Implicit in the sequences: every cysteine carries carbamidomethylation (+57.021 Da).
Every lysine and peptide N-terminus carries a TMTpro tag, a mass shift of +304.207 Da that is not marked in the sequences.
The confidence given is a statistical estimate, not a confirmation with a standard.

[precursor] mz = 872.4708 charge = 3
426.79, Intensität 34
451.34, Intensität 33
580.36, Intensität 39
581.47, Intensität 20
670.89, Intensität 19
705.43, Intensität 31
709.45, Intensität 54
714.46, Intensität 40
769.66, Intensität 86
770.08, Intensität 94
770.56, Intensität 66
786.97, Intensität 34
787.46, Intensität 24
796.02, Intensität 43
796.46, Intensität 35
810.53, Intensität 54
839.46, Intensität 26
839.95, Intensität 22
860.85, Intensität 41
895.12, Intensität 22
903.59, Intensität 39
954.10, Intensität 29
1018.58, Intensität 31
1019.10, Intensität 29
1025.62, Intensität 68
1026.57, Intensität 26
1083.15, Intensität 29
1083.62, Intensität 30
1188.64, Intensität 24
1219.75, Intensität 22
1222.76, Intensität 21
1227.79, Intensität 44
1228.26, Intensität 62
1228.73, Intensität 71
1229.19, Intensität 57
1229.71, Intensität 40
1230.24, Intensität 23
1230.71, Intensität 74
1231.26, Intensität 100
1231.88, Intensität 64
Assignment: KDVSQSSSYSQTEEK
P(correct): 99%
Other possibilities: none found
Modified residues: only the fixed ones | Elemental formula: C93[13C]21H186N22[15N]6O40 | Calculated monoisotopic mass: 2614.3908 Da | Error: -0.1 ppm | Explained intensity: 36% | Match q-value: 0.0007 | Neutral mass: 2614.391 Da
Peak labels:
426.79, Intensität 34 b2++
451.34, Intensität 33 y1
580.36, Intensität 39 y2
581.47, Intensität 20 y2 isotope
670.89, Intensität 19 b7++
705.43, Intensität 31 ?
709.45, Intensität 54 y3
714.46, Intensität 40 b8++
769.66, Intensität 86 ?
770.08, Intensität 94 ?
770.56, Intensität 66 ?
786.97, Intensität 34 ?
787.46, Intensität 24 ?
796.02, Intensität 43 b9++
796.46, Intensität 35 ?
810.53, Intensität 54 y4
839.46, Intensität 26 b10++
839.95, Intensität 22 ?
860.85, Intensität 41 ?
895.12, Intensität 22 ?
903.59, Intensität 39 b11++
954.10, Intensität 29 b12++
1018.58, Intensität 31 b13++
1019.10, Intensität 29 ?
1025.62, Intensität 68 y6
1026.57, Intensität 26 y6 isotope
1083.15, Intensität 29 b14++
1083.62, Intensität 30 ?
1188.64, Intensität 24 y7
1219.75, Intensität 22 ?
1222.76, Intensität 21 ?
1227.79, Intensität 44 ?
1228.26, Intensität 62 ?
1228.73, Intensität 71 ?
1229.19, Intensität 57 ?
1229.71, Intensität 40 ?
1230.24, Intensität 23 ?
1230.71, Intensität 74 ?
1231.26, Intensität 100 ?
1231.88, Intensität 64 ?

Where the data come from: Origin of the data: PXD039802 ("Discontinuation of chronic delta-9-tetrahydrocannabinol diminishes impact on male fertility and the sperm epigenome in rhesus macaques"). Sampled organism(s): Macaca mulatta. The sample: run type: fraction series; material: seminal fluid; mixed conditions: pre-THC, moderate THC, heavy THC and post-discontinuation samples plus pooled reference. Protein digestion was performed with trypsin. Tandem mass spectra were obtained on Orbitrap Fusion. The fragment scans are low resolution (about ±0.5 m/z).